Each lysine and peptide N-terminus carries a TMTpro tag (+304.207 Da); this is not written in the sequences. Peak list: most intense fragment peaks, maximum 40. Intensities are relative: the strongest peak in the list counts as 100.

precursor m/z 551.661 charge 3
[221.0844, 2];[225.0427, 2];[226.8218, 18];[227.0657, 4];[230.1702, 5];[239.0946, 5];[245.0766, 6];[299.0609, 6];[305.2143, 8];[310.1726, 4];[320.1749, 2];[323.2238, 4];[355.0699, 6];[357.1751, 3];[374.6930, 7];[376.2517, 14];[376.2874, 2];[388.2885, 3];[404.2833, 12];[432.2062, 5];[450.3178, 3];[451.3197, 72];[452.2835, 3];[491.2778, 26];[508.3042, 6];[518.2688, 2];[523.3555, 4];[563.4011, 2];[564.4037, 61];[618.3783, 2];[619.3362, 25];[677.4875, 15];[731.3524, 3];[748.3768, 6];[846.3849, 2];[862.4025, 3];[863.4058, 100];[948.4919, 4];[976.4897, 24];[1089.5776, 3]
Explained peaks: 451.3197 is y1, 564.4037 is y2, 677.4875 is y3, 376.2517 is b1, 491.2778 is b2, 619.3362 is b3, 748.3768 is b4, 863.4058 is b5, 976.4897 is b6, 1089.5776 is b7, 731.3524 is b4-NH3, 846.3849 is b5-NH3, 948.4919 is a6, 227.0657 is int ED-H2O, 245.0766 is int ED, 305.2143 is cleaved tag
Best hit: ADQEDLLLK
How sure: confident
Modifications: only the fixed ones
Explained intensity: 77%
Cleavages seen: 8 of 8
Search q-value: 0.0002
Protein match: Sulfatase N-terminal domain-containing protein (Bd0476, Q6MQJ0)
Position in protein: 425-433
Observed mass: 1651.961 Da

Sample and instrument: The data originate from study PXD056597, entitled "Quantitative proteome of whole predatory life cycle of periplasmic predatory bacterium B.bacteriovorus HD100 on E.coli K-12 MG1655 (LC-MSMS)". Organism(s): Bdellovibrio bacteriovorus HD100. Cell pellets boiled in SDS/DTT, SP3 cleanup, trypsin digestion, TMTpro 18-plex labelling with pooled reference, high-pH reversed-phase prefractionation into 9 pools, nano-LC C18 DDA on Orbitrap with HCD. The sample: strain: HD100 and K-12 MG1655; material: cell pellet; genotype: wild type; medium: Ca/HEPES buffer. The proteins had been digested by trypsin. The data come from Orbitrap Fusion Lumos.